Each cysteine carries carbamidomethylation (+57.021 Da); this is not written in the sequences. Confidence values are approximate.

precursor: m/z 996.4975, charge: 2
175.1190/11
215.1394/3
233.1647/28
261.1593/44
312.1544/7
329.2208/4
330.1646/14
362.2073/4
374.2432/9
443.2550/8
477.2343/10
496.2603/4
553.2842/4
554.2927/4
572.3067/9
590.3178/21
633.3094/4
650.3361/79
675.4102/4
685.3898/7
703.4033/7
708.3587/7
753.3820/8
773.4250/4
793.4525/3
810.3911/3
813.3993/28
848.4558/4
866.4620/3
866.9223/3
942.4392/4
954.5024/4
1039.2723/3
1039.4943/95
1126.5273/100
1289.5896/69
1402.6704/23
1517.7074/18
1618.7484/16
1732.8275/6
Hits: {"LFLTDLYSPEYPGPSHR": "very strong, 99%"}
Mods: none | Theoretical neutral mass: 1990.9789 Da | Mass error: +0.8 ppm | Intensity explained: 92% | Backbone bonds with an ion: 13 of 16 | Protein match: Septin-7 (SEPTIN7, Q16181) | Species: Homo sapiens | Precursor neutral mass: 1990.980 Da
Peak identities:
y10	1126.5273
y9	1039.4943
y6	650.3361
y11	1289.5896
b2	261.1593
y7	813.3993
a2	233.1647
y12	1402.6704
b5	590.3178
y13	1517.7074
y14	1618.7484
internal LTD	330.1646
y1	175.1190
internal FLTD	477.2343
b5-H2O	572.3067
b3	374.2432
b6	703.4033
internal LTD-H2O	312.1544
b6-H2O	685.3898
y4	496.2603
y6-NH3	633.3094
internal FLT	362.2073
b7-H2O	848.4558
y5	553.2842
y8	942.4392
a6	675.4102
internal LT	215.1394
b7	866.4620

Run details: Organism(s): Homo sapiens. The sample: material: peripheral blood mononuclear cell nuclear extract; treatment: none (nuclear proteome); extract: nuclear extract, FASP digest; method: label-free, SAX fractionation; fraction: SAX pH 5. Tandem mass spectra were obtained by HCD.